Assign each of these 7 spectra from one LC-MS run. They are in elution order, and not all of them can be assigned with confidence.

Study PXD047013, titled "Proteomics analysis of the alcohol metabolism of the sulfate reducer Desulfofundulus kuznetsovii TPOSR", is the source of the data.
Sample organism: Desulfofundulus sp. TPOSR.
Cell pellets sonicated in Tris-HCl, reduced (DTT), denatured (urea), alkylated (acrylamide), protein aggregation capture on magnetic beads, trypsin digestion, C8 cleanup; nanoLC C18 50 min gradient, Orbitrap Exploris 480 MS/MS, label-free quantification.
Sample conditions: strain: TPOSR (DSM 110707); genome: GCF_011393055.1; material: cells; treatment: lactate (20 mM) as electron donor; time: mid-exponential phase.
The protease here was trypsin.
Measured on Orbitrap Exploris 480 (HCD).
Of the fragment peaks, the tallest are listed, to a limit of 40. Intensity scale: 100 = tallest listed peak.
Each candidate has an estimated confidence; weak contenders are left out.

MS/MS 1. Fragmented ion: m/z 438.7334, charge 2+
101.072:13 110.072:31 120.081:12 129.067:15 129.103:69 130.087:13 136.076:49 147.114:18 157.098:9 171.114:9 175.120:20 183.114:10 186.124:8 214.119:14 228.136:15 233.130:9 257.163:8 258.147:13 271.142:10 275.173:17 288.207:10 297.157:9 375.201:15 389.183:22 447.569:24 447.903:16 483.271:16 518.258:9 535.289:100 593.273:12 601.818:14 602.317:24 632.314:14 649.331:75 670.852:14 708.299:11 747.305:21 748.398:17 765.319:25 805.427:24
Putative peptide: AGVNPYQK (fairly confident)
Molecular formula: C39H61N11O12; Precursor error: +2.4 ppm
Fragment matches:
101.072  a2
129.067  b2
129.103  y1-H2O
130.087  y1-NH3
136.076  immonium Y
147.114  y1
157.098  internal GV
186.124  internal VN-CO
214.119  internal VN
228.136  b3
257.163  y2-H2O
258.147  y2-NH3
271.142  internal GVN
275.173  y2
389.183  internal PYQ
518.258  y4-NH3
535.289  y4
632.314  y5-NH3
649.331  y5
748.398  y6
805.427  y7

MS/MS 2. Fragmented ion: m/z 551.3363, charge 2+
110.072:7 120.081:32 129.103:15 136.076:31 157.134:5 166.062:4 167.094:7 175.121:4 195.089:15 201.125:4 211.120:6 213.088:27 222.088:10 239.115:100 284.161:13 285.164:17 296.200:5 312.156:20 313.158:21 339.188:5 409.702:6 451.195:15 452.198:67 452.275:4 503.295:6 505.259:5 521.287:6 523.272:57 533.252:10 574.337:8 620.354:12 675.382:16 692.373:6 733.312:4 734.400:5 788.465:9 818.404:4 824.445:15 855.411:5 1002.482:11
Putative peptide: no confident match

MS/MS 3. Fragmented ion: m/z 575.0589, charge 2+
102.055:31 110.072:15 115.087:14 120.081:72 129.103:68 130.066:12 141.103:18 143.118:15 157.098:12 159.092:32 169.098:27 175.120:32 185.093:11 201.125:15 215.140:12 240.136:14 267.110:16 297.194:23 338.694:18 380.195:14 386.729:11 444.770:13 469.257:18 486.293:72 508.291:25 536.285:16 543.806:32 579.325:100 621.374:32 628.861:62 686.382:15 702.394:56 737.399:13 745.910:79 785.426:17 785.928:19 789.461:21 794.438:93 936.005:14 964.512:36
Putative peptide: no confident match

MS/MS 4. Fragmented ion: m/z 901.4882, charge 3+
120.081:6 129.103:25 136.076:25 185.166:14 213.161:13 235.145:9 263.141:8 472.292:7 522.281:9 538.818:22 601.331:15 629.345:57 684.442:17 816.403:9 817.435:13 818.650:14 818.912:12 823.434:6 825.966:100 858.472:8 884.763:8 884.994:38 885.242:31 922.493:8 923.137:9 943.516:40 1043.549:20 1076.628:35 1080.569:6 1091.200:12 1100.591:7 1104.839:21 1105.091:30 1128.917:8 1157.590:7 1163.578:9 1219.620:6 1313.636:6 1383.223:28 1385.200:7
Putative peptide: LVASDVKLTLMEYYPASHPVTVIR (tentative)
Fragment matches:
136.076  immonium Y
185.166  a2
213.161  b2
538.818  y10^2
684.442  y6
1076.628  y10
1100.591  y19-NH3^2

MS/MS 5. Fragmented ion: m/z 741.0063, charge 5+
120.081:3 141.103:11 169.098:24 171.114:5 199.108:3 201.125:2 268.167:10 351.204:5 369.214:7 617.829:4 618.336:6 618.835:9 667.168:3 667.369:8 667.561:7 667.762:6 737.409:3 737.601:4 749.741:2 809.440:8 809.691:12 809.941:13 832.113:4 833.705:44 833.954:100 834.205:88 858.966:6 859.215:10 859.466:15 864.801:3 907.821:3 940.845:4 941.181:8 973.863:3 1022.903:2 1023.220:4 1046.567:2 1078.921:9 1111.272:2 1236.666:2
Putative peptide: unknown

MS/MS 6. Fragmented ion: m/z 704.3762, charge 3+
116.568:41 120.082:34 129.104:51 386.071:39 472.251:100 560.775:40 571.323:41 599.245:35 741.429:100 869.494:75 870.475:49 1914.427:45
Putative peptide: VMDLDQVAAWLQGLVPEAR (tentative)
Fragment matches:
472.251  y4
571.323  y5
741.429  y7
869.494  y8

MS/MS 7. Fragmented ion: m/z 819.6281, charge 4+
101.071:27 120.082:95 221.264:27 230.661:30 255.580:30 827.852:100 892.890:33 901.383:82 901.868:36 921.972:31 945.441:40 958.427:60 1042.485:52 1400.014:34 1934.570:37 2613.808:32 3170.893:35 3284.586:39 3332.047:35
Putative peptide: unidentified